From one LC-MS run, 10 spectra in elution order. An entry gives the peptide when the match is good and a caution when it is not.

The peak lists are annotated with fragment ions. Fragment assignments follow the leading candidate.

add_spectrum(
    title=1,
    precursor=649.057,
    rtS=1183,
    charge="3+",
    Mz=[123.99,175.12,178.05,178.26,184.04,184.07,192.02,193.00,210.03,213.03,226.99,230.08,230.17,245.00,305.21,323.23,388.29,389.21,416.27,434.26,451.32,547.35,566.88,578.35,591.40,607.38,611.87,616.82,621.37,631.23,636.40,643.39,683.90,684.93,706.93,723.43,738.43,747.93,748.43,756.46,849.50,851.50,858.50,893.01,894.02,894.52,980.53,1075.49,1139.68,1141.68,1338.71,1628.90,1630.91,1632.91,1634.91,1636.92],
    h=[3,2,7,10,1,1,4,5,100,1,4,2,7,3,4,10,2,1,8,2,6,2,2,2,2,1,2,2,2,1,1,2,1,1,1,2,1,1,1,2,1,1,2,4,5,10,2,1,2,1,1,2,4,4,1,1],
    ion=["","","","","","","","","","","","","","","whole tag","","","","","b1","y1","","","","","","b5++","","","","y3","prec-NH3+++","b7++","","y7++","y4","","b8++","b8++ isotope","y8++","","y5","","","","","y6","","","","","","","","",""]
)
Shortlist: {"[TMTpro]-EVK[TMTpro]EQSGQK[TMTpro]": "strong, 90%"}
Intensity explained: 11%
Cleavages seen: 8 of 8

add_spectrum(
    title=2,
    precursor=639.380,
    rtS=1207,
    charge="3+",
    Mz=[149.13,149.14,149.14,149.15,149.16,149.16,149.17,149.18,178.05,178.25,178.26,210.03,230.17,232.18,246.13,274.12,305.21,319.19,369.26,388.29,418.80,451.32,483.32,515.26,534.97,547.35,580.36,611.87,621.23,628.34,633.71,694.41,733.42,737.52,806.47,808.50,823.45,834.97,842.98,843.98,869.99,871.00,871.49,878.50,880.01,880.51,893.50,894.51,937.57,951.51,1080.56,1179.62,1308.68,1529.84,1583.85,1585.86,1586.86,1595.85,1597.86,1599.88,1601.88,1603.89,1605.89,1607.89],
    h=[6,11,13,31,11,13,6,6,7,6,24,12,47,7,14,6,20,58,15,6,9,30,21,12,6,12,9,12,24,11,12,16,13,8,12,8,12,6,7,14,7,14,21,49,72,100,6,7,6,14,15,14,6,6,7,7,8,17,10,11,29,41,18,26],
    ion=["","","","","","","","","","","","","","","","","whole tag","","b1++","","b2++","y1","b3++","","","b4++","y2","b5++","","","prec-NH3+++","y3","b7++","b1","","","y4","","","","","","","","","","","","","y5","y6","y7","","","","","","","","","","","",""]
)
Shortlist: {"[TMTpro]-K[TMTpro]VEQENEK[TMTpro]": "very strong, 99%"}
Intensity explained: 21%
Cleavages seen: 7 of 7

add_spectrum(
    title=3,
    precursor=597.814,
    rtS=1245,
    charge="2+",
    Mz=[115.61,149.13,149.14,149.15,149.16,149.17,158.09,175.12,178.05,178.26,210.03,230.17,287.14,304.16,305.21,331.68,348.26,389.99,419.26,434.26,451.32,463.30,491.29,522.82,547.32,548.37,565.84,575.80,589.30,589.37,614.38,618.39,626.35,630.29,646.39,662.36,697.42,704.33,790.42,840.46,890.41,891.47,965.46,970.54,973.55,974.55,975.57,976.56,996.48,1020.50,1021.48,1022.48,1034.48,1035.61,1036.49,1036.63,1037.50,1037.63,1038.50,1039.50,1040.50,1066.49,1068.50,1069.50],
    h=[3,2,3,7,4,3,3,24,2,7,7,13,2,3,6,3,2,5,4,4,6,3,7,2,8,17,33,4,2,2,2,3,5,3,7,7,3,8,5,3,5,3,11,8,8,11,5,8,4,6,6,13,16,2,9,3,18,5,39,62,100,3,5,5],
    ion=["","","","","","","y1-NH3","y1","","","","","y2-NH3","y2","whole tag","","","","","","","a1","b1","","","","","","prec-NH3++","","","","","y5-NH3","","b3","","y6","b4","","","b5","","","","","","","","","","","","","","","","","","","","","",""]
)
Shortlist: {"[TMTpro]-WGNQTER": "strong, 90%"}
Intensity explained: 13%
Cleavages seen: 5 of 6

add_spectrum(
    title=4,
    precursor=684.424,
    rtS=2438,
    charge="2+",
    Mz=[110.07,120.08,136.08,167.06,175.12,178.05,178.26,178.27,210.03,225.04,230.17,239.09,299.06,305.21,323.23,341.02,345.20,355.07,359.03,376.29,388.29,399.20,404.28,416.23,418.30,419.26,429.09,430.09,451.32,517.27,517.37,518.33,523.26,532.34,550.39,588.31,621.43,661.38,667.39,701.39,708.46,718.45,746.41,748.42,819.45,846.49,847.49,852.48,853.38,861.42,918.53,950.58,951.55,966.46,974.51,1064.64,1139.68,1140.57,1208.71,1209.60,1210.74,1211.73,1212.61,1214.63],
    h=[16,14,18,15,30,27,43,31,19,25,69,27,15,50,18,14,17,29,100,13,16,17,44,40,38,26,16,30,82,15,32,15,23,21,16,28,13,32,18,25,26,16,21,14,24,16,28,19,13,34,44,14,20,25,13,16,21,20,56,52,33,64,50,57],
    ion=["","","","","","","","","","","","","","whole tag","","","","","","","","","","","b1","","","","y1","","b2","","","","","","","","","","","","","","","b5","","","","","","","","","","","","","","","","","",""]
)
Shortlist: {"[TMTpro]-LVAEEAK[TMTpro]": "moderate, 75%", "[TMTpro]-LNTNVAK[TMTpro]": "very weak, 15%"}
Different peptides fit this precursor.
Apparently also in the isolation window: [TMTpro]-VISNEFNSR, 2+, precursor 685.38. Ions: 175.12 y1, 523.26 y4, 847.49 b5, 853.38 y7, 966.46 y8

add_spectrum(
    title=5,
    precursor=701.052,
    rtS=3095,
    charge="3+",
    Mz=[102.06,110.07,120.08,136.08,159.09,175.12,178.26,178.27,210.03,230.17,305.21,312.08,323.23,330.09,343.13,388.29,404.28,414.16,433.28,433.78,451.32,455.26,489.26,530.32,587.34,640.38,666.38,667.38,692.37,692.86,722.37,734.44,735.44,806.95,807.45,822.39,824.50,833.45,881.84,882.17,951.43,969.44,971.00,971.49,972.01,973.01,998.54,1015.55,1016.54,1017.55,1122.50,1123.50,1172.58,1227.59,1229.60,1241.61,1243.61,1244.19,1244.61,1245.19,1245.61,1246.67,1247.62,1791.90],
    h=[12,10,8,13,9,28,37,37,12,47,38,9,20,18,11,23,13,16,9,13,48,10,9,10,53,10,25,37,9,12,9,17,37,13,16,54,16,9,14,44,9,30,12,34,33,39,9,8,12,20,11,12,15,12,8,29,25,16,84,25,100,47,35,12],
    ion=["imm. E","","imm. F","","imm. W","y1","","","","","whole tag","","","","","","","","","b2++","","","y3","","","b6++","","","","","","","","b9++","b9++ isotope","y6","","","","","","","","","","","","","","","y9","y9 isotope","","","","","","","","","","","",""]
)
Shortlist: {"[TMTpro]-K[TMTpro]EIGQDGFEWQR": "strong, 90%"}
Intensity explained: 16%
Cleavages seen: 5 of 11

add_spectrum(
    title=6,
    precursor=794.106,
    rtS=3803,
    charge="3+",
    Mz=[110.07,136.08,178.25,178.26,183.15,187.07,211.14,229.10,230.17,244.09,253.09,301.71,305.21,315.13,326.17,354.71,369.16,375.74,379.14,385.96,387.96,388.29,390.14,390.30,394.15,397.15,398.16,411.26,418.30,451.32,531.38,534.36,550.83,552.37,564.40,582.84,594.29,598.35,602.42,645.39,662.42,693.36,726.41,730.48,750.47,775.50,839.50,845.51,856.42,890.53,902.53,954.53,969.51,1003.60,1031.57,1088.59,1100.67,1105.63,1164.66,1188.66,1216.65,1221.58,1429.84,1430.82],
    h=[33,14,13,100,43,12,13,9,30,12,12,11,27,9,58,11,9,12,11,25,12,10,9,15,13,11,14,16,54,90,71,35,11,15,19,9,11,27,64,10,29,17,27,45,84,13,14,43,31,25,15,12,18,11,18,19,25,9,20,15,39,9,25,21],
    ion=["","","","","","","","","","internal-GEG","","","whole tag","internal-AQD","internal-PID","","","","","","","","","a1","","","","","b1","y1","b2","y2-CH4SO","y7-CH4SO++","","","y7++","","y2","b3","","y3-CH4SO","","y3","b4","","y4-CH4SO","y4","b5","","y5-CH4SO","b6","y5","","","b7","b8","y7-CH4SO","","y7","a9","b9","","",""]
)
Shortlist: {"[TMTpro]-ILAQDGEGQPIDIQM[Oxidation]K[TMTpro]": "very strong, 99%"}
Intensity explained: 54%
Cleavages seen: 14 of 15
Apparently also in the isolation window: [TMTpro]-EC[Carbamidomethyl]VYIHDPNGLNVLK[TMTpro], 3+, precursor 793.77. Ions: 564.40 y2, 594.29 b2, 693.36 b3, 856.42 b4, 969.51 b5, 1221.58 b7

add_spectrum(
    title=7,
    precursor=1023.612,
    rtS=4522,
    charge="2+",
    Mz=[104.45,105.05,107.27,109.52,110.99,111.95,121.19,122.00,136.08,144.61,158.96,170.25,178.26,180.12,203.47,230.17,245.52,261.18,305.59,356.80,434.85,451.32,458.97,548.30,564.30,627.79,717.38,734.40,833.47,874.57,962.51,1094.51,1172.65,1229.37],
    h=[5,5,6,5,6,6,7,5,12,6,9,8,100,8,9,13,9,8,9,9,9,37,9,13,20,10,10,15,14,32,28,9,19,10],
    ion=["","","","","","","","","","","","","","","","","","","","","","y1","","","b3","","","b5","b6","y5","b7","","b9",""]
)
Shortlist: {"[TMTpro]-SGDGIVEPIPLNVK[TMTpro]": "strong, 90%"}
Intensity explained: 35%
Cleavages seen: 6 of 13

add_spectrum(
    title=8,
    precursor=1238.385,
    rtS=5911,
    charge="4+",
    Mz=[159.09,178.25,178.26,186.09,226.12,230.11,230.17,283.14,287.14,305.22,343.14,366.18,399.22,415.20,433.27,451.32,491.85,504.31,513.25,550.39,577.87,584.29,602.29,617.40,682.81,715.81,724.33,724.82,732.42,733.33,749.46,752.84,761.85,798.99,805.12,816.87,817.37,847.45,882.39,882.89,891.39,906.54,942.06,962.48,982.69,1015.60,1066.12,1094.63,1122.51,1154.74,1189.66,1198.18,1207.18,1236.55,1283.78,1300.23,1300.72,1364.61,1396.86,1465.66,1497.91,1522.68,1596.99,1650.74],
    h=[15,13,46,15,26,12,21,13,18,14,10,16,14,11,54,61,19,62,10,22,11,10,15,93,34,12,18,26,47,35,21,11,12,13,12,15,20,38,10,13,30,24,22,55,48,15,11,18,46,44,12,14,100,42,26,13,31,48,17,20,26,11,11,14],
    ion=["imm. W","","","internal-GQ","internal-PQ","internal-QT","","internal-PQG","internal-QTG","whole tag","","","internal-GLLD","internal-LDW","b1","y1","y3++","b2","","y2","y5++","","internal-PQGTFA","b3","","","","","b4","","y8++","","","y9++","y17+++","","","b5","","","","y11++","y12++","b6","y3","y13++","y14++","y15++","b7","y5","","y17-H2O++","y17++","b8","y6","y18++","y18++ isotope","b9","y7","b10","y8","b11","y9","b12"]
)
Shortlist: {"[TMTpro]-QAIDDDC[Carbamidomethyl]NQTGQMTAGLLDWPQGTFASQVTLEGDK[TMTpro]VK[TMTpro]": "very strong, 99%"}
Intensity explained: 77%
Cleavages seen: 27 of 36

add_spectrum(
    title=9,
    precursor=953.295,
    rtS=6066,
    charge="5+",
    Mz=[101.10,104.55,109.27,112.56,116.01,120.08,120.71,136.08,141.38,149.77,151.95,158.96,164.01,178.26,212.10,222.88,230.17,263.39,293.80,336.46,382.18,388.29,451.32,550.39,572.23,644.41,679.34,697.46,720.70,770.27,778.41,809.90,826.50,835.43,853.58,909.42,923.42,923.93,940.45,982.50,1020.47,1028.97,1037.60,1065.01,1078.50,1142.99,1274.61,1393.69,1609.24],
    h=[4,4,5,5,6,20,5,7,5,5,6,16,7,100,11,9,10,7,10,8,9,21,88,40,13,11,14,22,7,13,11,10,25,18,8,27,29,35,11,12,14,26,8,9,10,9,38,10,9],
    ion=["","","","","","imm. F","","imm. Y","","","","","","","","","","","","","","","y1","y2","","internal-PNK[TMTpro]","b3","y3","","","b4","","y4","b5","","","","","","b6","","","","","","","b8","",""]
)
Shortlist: {"[TMTpro]-MNEVGFYEPFM[Oxidation]DEPNVIPNK[TMTpro]PYTEEELVEFVK[TMTpro]": "strong, 90%"}
Intensity explained: 38%
Cleavages seen: 9 of 31

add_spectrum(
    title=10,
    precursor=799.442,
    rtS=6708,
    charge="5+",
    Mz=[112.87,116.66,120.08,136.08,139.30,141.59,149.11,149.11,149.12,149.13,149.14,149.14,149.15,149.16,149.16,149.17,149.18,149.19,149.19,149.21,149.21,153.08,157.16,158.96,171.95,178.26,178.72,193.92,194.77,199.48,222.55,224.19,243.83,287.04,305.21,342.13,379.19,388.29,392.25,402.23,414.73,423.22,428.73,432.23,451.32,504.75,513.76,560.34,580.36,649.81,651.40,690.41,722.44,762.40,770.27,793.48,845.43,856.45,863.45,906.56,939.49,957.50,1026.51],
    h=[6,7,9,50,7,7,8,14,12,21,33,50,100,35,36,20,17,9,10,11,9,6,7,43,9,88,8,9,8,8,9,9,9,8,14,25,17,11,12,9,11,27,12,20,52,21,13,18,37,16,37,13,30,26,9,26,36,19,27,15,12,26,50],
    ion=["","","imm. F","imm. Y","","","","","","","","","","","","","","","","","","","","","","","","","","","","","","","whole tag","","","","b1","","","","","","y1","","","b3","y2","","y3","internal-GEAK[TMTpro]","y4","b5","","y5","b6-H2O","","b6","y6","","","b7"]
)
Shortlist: {"[TMTpro]-SPASDTYIVFGEAK[TMTpro]IEDLSQQAQLAAAEK[TMTpro]": "strong, 90%"}
Intensity explained: 34%
Cleavages seen: 11 of 28

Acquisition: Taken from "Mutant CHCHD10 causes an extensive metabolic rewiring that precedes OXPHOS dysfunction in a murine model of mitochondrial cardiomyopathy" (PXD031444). The sample originates from Mus musculus. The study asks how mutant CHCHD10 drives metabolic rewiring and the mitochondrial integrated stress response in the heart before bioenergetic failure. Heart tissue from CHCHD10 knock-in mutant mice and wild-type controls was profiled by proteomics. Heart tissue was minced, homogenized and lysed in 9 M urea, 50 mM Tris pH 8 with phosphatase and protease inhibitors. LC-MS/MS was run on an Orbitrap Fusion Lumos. The sample: material: heart. The digest was prepared with trypsin. Instrument used: Orbitrap Fusion Lumos. Fragmentation used: HCD.